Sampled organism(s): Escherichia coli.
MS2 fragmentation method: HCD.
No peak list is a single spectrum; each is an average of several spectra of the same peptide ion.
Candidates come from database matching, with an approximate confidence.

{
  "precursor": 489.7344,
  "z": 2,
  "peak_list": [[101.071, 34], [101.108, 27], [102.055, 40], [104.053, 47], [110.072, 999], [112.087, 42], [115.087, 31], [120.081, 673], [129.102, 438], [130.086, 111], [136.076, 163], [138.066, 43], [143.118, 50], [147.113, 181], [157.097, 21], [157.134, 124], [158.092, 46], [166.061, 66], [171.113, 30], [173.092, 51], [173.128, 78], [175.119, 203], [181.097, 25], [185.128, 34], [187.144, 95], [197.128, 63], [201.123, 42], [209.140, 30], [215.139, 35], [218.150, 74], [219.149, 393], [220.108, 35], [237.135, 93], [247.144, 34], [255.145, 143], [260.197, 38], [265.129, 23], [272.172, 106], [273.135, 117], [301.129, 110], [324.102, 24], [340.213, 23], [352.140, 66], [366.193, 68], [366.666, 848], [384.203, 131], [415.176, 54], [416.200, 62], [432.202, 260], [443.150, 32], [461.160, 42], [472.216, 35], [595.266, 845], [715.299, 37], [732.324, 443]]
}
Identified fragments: 175.119 [y1], 272.172 [y2], 432.202 [y3], 595.266 [y4], 732.324 [y5], 366.666 [y5++], 416.200 [y6++], 247.144 [b2], 384.203 [b3], 158.092 [y1-NH3], 255.145 [y2-NH3], 415.176 [y3-NH3], 715.299 [y5-NH3], 366.193 [b3-H2O], 265.129 [b4-H2O++], 219.149 [a2], 209.140 [internal VH-CO], 237.135 [internal VH], 273.135 [internal HY-CO], 301.129 [internal HY], 324.102 [internal YC(cam)], 461.160 [internal HYC(cam)], 110.072 [imm H], 112.087 [imm R-NH3], 120.081 [imm F], 136.076 [imm Y]
Putative peptide: FVHYC(cam)PR
Est. probability: 99%
Chemical formula: C45H63N13O10S
Monoisotopic mass: 977.4542 Da
Backbone bonds with an ion: 6 of 6
Protein: UDP-N-acetylmuramate--L-alanyl-gamma-D-glutamyl-meso-2,6-diaminoheptandioate ligase (mpl, P37773)
Location: 173-179
Organism: Escherichia coli